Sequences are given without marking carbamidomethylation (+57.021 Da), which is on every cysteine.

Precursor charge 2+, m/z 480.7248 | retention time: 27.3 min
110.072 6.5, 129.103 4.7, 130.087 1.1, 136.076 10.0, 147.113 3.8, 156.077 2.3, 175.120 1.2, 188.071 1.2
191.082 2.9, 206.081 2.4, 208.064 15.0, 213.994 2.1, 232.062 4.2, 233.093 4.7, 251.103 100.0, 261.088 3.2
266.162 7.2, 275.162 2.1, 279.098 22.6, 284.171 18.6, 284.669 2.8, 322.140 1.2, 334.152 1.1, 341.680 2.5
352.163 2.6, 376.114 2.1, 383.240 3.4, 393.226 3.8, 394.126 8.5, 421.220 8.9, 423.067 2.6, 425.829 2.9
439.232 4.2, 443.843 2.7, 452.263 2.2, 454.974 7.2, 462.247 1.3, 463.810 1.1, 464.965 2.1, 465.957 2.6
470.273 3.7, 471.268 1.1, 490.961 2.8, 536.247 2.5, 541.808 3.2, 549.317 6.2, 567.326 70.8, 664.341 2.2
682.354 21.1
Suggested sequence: DYDPSVHK, 99%
Molecular formula: C42H61N11O15 | Calculated mass: 959.4349 Da | Precursor mass error: +0.2 ppm | Intensity explained: 79% | Bonds covered: 6 of 7 | Protein match: Merlin (NF2, P35240) | Protein's organism: Homo sapiens | Stretches of unproven order: D1-Y2
Fragment annotation:
110.072 6.5 imm. H, 129.103 4.7 y1-H2O, 130.087 1.1 y1-NH3, 136.076 10.0 imm. Y, 147.113 3.8 y1, 156.077 2.3 unknown, 175.120 1.2 unknown, 188.071 1.2 unknown
191.082 2.9 unknown, 206.081 2.4 unknown, 208.064 15.0 unknown, 213.994 2.1 unknown, 232.062 4.2 unknown, 233.093 4.7 unknown, 251.103 100.0 a2, 261.088 3.2 b2-H2O
266.162 7.2 y2-H2O, 275.162 2.1 y5-H2O(2+), 279.098 22.6 b2, 284.171 18.6 y2, 284.669 2.8 unknown, 322.140 1.2 unknown, 334.152 1.1 unknown, 341.680 2.5 y6(2+)
352.163 2.6 unknown, 376.114 2.1 b3-H2O, 383.240 3.4 y3, 393.226 3.8 unknown, 394.126 8.5 b3, 421.220 8.9 internal PSVH, 423.067 2.6 unknown, 425.829 2.9 unknown
439.232 4.2 unknown, 443.843 2.7 unknown, 452.263 2.2 y4-H2O, 454.974 7.2 unknown, 462.247 1.3 unknown, 463.810 1.1 unknown, 464.965 2.1 unknown, 465.957 2.6 unknown
470.273 3.7 y4, 471.268 1.1 unknown, 490.961 2.8 unknown, 536.247 2.5 unknown, 541.808 3.2 unknown, 549.317 6.2 y5-H2O, 567.326 70.8 y5, 664.341 2.2 y6-H2O
682.354 21.1 y6

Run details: The sample comes from Homo sapiens. Fragmentation method: HCD.